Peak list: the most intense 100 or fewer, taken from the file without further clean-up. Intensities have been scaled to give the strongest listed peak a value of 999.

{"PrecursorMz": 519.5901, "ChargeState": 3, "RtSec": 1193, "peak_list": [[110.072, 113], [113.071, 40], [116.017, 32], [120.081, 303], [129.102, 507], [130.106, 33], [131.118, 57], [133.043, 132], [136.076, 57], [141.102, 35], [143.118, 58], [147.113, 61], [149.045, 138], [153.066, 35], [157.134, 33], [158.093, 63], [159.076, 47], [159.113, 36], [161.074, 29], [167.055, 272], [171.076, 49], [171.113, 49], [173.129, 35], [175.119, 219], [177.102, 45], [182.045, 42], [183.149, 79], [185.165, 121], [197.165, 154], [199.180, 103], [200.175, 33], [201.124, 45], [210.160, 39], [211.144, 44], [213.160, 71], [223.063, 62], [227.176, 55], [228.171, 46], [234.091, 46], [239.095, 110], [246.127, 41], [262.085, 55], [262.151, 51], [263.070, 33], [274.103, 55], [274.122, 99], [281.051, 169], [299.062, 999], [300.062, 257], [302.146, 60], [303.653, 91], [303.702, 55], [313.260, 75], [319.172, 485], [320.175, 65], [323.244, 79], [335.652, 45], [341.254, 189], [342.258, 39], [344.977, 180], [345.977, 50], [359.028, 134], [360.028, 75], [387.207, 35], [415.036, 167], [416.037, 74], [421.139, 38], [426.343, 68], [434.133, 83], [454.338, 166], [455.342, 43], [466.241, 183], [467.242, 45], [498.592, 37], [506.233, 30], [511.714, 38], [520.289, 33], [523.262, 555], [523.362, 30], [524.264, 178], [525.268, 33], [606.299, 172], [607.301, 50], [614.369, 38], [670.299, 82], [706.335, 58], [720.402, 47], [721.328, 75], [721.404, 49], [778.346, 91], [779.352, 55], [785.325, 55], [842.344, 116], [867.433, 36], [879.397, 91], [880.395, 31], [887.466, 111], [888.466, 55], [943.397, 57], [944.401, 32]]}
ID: KVILC[Carbamidomethyl]TGDM[Oxidation]GFGSR (99%)
Modifications: carbamidomethylation on C5 and oxidation on M9; Monoisotopic mass: 1555.7487 Da; Share of listed intensity explained: 47%; Bonds covered: 12 of 13; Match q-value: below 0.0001; Source protein: Serine--tRNA ligase (serS, B6ENN5); Residues: 330-343; Taxon: Aliivibrio salmonicida; Precursor neutral mass: 1555.748 Da; Residues the ladder does not order: K1-V2
Ion assignments: 175.119 y1, 262.151 y2, 319.172 y3, 466.241 y4, 523.262 y5, 670.299 y6, 335.652 y6++, 785.325 y7, 842.344 y8, 943.397 y9, 228.171 b2, 341.254 b3, 454.338 b4, 614.369 b5, 887.466 b8, 158.093 y1-NH3, 302.146 y3-NH3, 506.233 y5-NH3, 606.299 y6-CH4SO, 303.653 y6-CH4SO++, 721.328 y7-CH4SO, 778.346 y8-CH4SO, 879.397 y9-CH4SO, 210.160 b2-H2O, 211.144 b2-NH3, 323.244 b3-H2O, 200.175 a2, 313.260 a3, 426.343 a4, 274.103 int(TGD), 387.207 int(ILC[Carbamidomethyl]), 421.139 int(TGDM[Oxidation]), 434.133 int(C[Carbamidomethyl]TGD), 120.081 imm. F, 133.043 imm. C(cam), 320.175 y3 isotope, 342.258 b3 isotope, 455.342 b4 isotope, 467.242 y4 isotope, 524.264 y5 isotope, 525.268 y5 2nd isotope, 607.301 y6-CH4SO isotope, 779.352 y8-CH4SO isotope, 880.395 y9-CH4SO isotope, 888.466 b8 isotope, 944.401 y9 isotope

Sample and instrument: The sample material stems from Aliivibrio salmonicida LFI1238. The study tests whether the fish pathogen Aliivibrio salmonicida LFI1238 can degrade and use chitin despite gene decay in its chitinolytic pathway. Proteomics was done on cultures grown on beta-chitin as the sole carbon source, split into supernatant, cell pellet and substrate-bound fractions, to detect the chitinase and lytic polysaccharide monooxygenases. Conditions of this sample: strain: LFI1238; medium: minimal medium with 1% beta-chitin as sole carbon source; time: mid-exponential phase. Proteolytic enzyme: trypsin. Data were collected with HCD fragmentation on Q Exactive.